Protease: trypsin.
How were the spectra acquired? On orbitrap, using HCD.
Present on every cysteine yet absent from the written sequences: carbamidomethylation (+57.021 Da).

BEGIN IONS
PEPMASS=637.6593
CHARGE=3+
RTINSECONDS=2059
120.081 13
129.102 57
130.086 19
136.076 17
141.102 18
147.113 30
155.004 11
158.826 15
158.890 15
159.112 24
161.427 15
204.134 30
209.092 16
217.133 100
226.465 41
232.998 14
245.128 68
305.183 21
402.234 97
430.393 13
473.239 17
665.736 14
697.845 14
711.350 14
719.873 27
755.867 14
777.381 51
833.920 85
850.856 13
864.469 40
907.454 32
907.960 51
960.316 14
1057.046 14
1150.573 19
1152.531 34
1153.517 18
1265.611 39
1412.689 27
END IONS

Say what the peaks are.
147.113: y_1; 204.134: y_2; 305.183: y_3; 402.234: y_4; 719.873: y_13 2+; 777.381: y_14 2+; 833.920: y_15 2+; 907.454: y_16 2+; 245.128: b_2; 473.239: b_4; 697.845: b_12 2+; 129.102: y_1-H2O; 130.086: y_1-NH3; 711.350: y_13-NH3 2+; 217.133: a_2; 120.081: imm. F; 907.960: y_16 2+ isotope

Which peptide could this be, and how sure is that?
PFIDQLTRPNPDDPTGK [0.99]

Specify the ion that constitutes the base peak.
What appears at m/z 217.133 is a_2, namely the first 2 residues (PF), charge 1+, minus CO.

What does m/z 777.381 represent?
m/z 777.381 = y_14 2+; the last 14 residues (DQLTRPNPDDPTGK), charge 2+.

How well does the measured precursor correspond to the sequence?
Error +1.4 ppm vs. calculated m/z 637.6584.

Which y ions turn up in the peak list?
y1, y2, y3, y4, y13, y14, y15 and y16.